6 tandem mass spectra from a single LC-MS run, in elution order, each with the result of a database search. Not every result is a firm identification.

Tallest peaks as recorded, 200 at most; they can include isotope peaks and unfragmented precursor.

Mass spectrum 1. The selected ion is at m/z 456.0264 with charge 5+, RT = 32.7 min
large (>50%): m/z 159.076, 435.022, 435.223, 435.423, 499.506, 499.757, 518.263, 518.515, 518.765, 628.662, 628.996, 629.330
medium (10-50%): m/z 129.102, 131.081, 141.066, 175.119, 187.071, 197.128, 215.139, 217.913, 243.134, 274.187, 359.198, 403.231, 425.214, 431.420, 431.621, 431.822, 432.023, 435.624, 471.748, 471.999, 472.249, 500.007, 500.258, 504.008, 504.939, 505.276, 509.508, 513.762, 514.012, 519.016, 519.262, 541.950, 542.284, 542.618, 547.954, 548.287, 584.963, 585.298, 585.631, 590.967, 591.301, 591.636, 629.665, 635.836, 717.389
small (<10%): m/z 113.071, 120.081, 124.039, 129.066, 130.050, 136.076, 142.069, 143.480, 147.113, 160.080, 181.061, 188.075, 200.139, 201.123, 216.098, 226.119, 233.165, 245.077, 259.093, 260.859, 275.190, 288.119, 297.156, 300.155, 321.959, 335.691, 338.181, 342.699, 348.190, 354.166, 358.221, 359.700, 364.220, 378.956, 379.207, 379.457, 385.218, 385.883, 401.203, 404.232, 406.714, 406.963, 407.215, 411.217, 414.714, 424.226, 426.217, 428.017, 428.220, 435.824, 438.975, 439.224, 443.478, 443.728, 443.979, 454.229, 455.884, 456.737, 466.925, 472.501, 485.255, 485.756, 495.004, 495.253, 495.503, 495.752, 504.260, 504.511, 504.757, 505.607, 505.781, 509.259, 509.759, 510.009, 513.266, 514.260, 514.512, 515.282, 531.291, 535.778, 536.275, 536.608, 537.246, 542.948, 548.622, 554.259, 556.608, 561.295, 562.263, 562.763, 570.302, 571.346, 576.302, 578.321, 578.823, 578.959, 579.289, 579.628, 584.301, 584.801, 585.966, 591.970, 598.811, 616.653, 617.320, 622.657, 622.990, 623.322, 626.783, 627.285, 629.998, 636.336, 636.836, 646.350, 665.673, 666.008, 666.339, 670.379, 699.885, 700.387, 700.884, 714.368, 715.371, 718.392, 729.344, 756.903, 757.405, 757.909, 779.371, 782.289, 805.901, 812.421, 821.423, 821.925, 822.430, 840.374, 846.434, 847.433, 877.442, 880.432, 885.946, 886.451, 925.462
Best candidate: TGELEENK[Carbamidomethyl]DIMLEAKDEVR
Confidence: outside chance
Not ruled out: TGELEENKD[Carbamidomethyl]IMLEAKDEVR - outside chance; TGELEENKDIM[Carbamidomethyl]LEAKDEVR - outside chance; TGELE[Carbamidomethyl]ENKDIMLEAKDEVR - outside chance
The fragments leave the site open.
Peak identities (best match):
* 131.081 = a2
* 141.066 = b2-H2O
* 142.069 = b2-H2O M+1
* 159.076 = b2
* 160.080 = b2 M+1
* 175.119 = y1
* 274.187 = y2
* 275.190 = y2 M+1
* 288.119 = b3
* 300.155 = int. GEL
* 359.198 = y6²⁺
* 359.700 = y6²⁺ M+1
* 385.218 = y3-H2O
* 401.203 = b4
* 403.231 = y3
* 404.232 = y3 M+1
* 414.714 = y7-H2O²⁺
* 471.748 = y8-NH3²⁺
* 472.249 = y8-NH3²⁺ M+1
* 537.246 = b9²⁺
* 646.350 = y5
* 717.389 = y6
* 718.392 = y6 M+1
* 846.434 = y7
* 847.433 = y7 M+1

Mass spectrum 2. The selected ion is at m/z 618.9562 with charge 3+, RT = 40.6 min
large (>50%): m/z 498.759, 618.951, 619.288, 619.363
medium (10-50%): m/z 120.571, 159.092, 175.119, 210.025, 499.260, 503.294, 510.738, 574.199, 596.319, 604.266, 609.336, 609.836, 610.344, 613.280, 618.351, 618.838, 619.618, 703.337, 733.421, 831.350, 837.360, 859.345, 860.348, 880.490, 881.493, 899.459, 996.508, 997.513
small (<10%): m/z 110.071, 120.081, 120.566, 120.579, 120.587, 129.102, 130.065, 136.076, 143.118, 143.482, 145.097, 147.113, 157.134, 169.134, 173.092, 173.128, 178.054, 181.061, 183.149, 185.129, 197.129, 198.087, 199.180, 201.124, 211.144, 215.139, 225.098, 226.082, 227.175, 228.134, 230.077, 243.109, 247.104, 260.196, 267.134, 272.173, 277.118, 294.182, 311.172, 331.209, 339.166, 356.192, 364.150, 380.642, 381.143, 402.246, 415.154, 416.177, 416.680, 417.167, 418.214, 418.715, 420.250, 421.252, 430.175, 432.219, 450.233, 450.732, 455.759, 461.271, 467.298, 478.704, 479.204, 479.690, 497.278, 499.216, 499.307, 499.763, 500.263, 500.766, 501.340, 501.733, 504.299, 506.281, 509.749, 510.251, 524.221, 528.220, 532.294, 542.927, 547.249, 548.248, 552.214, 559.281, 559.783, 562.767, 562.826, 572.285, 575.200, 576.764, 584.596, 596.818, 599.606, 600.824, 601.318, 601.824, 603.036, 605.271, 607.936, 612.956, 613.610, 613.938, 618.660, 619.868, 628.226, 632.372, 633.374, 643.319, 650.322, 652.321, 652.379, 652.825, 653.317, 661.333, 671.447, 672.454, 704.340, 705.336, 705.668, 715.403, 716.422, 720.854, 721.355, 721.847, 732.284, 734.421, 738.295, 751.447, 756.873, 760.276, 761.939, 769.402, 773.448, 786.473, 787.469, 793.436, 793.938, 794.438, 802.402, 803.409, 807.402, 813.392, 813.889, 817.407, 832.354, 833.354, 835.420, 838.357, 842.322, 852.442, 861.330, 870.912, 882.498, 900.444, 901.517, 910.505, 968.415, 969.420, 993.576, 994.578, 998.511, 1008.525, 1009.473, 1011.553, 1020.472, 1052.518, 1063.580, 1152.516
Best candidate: no confident match

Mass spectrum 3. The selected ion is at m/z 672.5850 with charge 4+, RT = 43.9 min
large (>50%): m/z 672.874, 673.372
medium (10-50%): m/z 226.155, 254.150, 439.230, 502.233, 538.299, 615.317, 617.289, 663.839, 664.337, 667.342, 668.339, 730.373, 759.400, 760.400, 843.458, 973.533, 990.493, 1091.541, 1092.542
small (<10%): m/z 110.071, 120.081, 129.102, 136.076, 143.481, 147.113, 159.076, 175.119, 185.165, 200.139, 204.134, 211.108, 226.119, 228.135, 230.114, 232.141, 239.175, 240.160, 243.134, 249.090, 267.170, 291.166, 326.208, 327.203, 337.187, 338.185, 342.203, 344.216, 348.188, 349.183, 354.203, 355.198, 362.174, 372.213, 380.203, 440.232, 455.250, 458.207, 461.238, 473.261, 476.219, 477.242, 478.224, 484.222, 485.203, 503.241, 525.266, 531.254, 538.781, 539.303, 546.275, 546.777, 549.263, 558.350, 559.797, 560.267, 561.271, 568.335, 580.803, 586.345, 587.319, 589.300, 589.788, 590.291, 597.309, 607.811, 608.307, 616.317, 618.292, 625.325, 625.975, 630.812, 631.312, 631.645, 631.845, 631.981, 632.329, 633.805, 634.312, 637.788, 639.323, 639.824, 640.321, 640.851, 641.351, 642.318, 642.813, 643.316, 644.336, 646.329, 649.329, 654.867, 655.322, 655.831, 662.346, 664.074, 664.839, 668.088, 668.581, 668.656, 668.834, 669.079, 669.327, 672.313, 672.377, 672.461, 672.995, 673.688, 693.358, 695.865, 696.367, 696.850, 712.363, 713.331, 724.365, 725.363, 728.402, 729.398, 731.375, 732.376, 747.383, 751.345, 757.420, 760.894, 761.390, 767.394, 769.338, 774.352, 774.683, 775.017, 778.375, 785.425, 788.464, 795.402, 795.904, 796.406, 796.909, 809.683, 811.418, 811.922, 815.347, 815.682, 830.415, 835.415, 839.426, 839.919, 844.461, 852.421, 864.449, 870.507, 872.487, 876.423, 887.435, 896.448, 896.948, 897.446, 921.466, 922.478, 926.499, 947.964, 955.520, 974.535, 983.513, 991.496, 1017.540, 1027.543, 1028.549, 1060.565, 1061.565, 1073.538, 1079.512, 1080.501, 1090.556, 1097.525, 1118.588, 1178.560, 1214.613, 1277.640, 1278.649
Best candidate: SKKYELD[Carbamidomethyl]QEVIEASNTQEVTYR
Confidence: outside chance
Not ruled out: SKKYE[Carbamidomethyl]LDQEVIEASNTQEVTYR - outside chance; SK[Carbamidomethyl]KYELDQEVIEASNTQEVTYR - outside chance; SKK[Carbamidomethyl]YELDQEVIEASNTQEVTYR - outside chance
The fragments leave the site open.
Peak identities (best match):
* 136.076 = Y immonium
* 175.119 = y1
* 254.150 = b4²⁺
* 327.203 = b3-NH3
* 338.185 = y2
* 439.230 = y3
* 440.232 = y3 M+1
* 461.238 = b7²⁺
* 525.266 = b8²⁺
* 538.299 = y4
* 539.303 = y4 M+1
* 549.263 = y9²⁺
* 589.788 = b9²⁺
* 590.291 = b9²⁺ M+1
* 630.812 = b10-NH3²⁺
* 631.312 = b10-NH3²⁺ M+1
* 639.323 = b10²⁺
* 639.824 = b10²⁺ M+1
* 640.321 = b10²⁺ M+2
* 649.329 = y5-H2O
* 667.342 = y5
* 668.088 = parent-H2O⁴⁺
* 668.339 = y5 M+1
* 695.865 = b11²⁺
* 696.367 = b11²⁺ M+1
* 778.375 = y6-NH3
* 795.402 = y6
* 796.406 = y6 M+1
* 830.415 = b14-H2O²⁺
* 839.426 = b14²⁺
* 887.435 = b15-H2O²⁺
* 896.448 = y7
* 897.446 = y7 M+1
* 921.466 = b7
* 1079.512 = y9-H2O
* 1080.501 = y9-NH3
* 1097.525 = y9
* 1178.560 = b9
* 1277.640 = b10
* 1278.649 = b10 M+1

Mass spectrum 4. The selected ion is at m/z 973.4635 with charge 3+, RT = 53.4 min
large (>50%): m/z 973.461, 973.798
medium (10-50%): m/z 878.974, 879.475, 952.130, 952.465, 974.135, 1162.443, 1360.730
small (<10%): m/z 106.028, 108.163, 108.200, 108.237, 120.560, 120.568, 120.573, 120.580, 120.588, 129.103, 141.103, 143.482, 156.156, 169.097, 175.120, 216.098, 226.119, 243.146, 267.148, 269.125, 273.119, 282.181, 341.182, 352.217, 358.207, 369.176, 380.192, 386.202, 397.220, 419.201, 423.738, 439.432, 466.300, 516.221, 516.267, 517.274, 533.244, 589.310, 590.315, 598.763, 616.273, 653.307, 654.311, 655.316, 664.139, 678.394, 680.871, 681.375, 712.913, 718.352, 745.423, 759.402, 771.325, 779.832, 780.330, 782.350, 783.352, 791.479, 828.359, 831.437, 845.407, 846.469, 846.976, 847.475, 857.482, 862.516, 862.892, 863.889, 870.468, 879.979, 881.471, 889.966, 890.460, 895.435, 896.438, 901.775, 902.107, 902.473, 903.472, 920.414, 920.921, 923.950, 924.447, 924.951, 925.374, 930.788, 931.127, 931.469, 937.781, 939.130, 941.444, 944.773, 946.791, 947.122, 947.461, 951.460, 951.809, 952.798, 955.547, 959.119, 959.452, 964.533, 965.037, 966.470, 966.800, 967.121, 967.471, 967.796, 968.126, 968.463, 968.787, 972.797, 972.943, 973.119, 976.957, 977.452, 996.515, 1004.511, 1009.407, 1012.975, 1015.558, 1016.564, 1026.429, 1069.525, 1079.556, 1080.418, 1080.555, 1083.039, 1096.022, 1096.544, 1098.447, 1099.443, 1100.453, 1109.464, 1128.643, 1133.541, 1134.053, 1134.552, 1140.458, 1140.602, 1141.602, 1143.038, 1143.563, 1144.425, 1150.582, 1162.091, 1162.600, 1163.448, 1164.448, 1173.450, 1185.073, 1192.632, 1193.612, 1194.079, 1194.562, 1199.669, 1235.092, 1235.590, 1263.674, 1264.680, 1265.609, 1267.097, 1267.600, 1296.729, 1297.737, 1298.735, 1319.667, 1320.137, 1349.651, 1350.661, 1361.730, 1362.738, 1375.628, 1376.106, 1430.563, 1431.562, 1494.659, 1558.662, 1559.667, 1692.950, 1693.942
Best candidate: TNGIMTGGYNDPGNKPALIALEPM[Oxidation]YAR with a potassium ion in place of a proton (+37.956 Da); the site is not settled
Confidence: probable
Peak identities:
* 141.103 = int. PA-CO
* 169.097 = int. PA
* 175.120 = y1
* 216.098 = b2
* 243.146 = int. NK
* 269.125 = int. PGN
* 273.119 = b3
* 282.181 = int. PAL
* 358.207 = a4
* 369.176 = b4-NH3
* 386.202 = b4
* 397.220 = int. PGNK
* 466.300 = int. PALIA
* 589.310 = y5-CH4SO
* 590.315 = y5-CH4SO M+1
* 653.307 = y5
* 654.311 = y5 M+1
* 655.316 = y5 M+2
* 680.871 = y12²⁺
* 681.375 = y12²⁺ M+1
* 718.352 = y6-CH4SO
* 779.832 = b15²⁺
* 780.330 = b15²⁺ M+1
* 782.350 = y6
* 783.352 = y6 M+1
* 828.359 = b16²⁺
* 831.437 = y7-CH4SO
* 846.976 = y16-CH4SO²⁺
* 847.475 = y16-CH4SO²⁺ M+1
* 870.468 = y16-NH3²⁺
* 878.974 = y16²⁺
* 879.475 = y16²⁺ M+1
* 879.979 = y16²⁺ M+2
* 895.435 = y7
* 896.438 = y7 M+1
* 902.473 = y8-CH4SO
* 903.472 = y8-CH4SO M+1
* 920.414 = b18²⁺
* 920.921 = b18²⁺ M+1
* 952.130 = parent-CH4SO³⁺
* 952.465 = parent-CH4SO³⁺ M+1
* 952.798 = parent-CH4SO³⁺ M+2
* 966.470 = y8
* 967.471 = y8 M+1
* 973.461 = parent³⁺
* 973.798 = parent³⁺ M+1
* 974.135 = parent³⁺ M+2
* 976.957 = b19²⁺
* 977.452 = b19²⁺ M+1
* 1015.558 = y9-CH4SO
* 1016.564 = y9-CH4SO M+1
* 1079.556 = y9
* 1080.555 = y9 M+1
* 1128.643 = y10-CH4SO
* 1133.541 = b22²⁺
* 1134.053 = b22²⁺ M+1
* 1134.552 = b22²⁺ M+2
* 1144.425 = b11-H2O
* 1162.443 = b11
* 1163.448 = b11 M+1
* 1164.448 = b11 M+2
* 1192.632 = y10
* 1235.092 = y23-CH4SO²⁺
* 1235.590 = y23-CH4SO²⁺ M+1
* 1263.674 = y11
* 1264.680 = y11 M+1
* 1267.097 = y23²⁺
* 1267.600 = y23²⁺ M+1
* 1296.729 = y12-CH4SO
* 1297.737 = y12-CH4SO M+1
* 1298.735 = y12-CH4SO M+2
* 1360.730 = y12
* 1361.730 = y12 M+1
* 1362.738 = y12 M+2
* 1430.563 = b14
* 1431.562 = b14 M+1
* 1558.662 = b15
* 1559.667 = b15 M+1
* 1692.950 = y16-CH4SO
* 1693.942 = y16-CH4SO M+1

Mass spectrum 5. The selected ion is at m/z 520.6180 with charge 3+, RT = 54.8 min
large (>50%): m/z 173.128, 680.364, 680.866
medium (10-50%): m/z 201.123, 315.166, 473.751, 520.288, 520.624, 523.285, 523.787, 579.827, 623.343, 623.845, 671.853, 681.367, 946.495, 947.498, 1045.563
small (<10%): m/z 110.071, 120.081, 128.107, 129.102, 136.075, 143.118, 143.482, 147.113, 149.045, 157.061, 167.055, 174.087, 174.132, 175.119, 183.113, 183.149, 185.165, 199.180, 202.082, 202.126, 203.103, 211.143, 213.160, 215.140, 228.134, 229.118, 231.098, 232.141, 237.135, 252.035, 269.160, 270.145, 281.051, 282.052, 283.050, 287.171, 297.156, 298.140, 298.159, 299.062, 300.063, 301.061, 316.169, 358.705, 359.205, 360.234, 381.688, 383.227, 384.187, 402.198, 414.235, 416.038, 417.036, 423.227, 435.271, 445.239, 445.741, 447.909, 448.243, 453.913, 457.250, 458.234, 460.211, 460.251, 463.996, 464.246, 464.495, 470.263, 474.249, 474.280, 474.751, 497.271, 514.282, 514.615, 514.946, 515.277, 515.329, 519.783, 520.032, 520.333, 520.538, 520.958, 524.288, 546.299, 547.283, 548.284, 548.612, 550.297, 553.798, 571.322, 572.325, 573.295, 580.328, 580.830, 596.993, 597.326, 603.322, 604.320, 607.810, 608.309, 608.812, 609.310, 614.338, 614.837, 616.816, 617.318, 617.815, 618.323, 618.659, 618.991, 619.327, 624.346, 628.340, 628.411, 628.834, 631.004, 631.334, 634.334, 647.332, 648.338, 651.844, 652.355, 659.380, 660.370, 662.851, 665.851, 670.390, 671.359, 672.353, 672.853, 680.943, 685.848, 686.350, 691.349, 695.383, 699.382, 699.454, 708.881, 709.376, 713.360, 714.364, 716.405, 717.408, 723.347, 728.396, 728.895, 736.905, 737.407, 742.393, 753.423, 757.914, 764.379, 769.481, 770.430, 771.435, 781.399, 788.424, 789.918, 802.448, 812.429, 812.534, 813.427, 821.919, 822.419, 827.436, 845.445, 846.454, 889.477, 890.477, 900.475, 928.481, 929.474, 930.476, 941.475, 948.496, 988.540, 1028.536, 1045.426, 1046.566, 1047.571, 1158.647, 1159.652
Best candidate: SLNSIVTELENK[Carbamidomethyl]R
Confidence: favoured
Peak identities:
* 173.128 = a2
* 174.087 = int. NS-CO
* 174.132 = a2 M+1
* 175.119 = y1
* 183.113 = b2-H2O
* 185.165 = int. IV-CO
* 201.123 = b2
* 202.082 = int. NS
* 202.126 = b2 M+1
* 203.103 = int. TE-CO
* 213.160 = int. IV
* 228.134 = int. LN
* 231.098 = int. TE
* 287.171 = a3
* 297.156 = b3-H2O
* 298.140 = b3-NH3
* 298.159 = b3-H2O M+1
* 315.166 = b3
* 316.169 = b3 M+1
* 358.705 = y5²⁺
* 360.234 = y2
* 384.187 = b4-H2O
* 402.198 = b4
* 414.235 = int. NSIV
* 423.227 = y6²⁺
* 453.913 = y11³⁺
* 457.250 = y3-NH3
* 473.751 = y7²⁺
* 474.249 = y7²⁺ M+1
* 474.280 = y3
* 474.751 = y7²⁺ M+2
* 497.271 = b5-H2O
* 514.282 = y8-H2O²⁺
* 514.615 = parent-H2O³⁺
* 514.946 = parent-NH3³⁺
* 515.277 = b5
* 523.285 = y8²⁺
* 523.787 = y8²⁺ M+1
* 524.288 = y8²⁺ M+2
* 579.827 = y9²⁺
* 580.328 = y9²⁺ M+1
* 580.830 = y9²⁺ M+2
* 603.322 = y4
* 604.320 = y4 M+1
* 614.338 = y10-H2O²⁺
* 614.837 = y10-H2O²⁺ M+1
* 623.343 = y10²⁺
* 623.845 = y10²⁺ M+1
* 624.346 = y10²⁺ M+2
* 671.359 = y11-H2O²⁺
* 671.853 = y11-NH3²⁺
* 672.353 = y11-NH3²⁺ M+1
* 672.853 = y11-NH3²⁺ M+2
* 680.364 = y11²⁺
* 680.866 = y11²⁺ M+1
* 681.367 = y11²⁺ M+2
* 699.382 = y5-NH3
* 716.405 = y5
* 717.408 = y5 M+1
* 728.396 = y12-NH3²⁺
* 728.895 = y12-NH3²⁺ M+1
* 736.905 = y12²⁺
* 737.407 = y12²⁺ M+1
* 827.436 = y6-H2O
* 845.445 = y6
* 846.454 = y6 M+1
* 928.481 = y7-H2O
* 946.495 = y7
* 947.498 = y7 M+1
* 948.496 = y7 M+2
* 1028.536 = y8-NH3
* 1045.563 = y8
* 1046.566 = y8 M+1
* 1047.571 = y8 M+2
* 1158.647 = y9
* 1159.652 = y9 M+1

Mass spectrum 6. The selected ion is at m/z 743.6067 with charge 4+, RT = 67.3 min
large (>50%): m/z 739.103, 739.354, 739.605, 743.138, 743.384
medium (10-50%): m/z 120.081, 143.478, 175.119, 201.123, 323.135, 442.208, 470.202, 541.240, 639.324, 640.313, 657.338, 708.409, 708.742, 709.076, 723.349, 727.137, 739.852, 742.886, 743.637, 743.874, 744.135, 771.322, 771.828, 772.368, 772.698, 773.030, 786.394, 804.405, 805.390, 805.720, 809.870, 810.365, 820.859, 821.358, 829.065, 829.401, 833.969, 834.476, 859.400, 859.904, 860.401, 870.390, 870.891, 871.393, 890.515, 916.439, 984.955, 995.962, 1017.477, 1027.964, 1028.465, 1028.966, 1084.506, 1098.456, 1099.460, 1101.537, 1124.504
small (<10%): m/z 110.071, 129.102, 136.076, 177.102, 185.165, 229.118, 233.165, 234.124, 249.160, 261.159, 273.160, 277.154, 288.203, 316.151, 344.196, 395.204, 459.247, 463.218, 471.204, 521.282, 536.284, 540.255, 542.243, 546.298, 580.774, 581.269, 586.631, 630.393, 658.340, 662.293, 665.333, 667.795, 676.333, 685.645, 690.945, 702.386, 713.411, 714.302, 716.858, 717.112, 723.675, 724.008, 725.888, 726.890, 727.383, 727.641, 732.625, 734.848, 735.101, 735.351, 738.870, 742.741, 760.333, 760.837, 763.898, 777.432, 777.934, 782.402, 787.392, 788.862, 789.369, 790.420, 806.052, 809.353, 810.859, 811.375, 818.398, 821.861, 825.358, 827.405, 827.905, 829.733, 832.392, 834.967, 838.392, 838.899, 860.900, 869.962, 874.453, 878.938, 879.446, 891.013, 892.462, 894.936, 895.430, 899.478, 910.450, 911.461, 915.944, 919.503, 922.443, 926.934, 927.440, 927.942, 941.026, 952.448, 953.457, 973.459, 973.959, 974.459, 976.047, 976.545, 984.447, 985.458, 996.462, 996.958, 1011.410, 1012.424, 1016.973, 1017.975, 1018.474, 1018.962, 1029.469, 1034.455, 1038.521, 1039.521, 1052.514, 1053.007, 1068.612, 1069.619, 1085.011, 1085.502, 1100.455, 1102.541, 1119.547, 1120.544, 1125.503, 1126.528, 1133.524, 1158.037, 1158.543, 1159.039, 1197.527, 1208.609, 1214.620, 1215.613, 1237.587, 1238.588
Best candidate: no peptide assigned

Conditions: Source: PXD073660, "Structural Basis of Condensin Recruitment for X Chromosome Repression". Biological source: Caenorhabditis elegans. The study asks how the C. elegans dosage compensation condensin IDC is recruited to the X chromosomes and identifies SDC-3 as an adaptor binding the DPY-27 elbow. Purified recombinant condensin IDC subcomplexes and SDC-3 fragments were cross-linked with BS3 and analysed by cross-linking mass spectrometry to support cryo-EM structural modelling. The sample: treatment: BS3 cross-linking; dose: 0.5 mM BS3; extract: in-gel trypsin digest of cross-linked bands. Enzymatic digestion was performed using trypsin. Spectra were acquired on Orbitrap Ascend.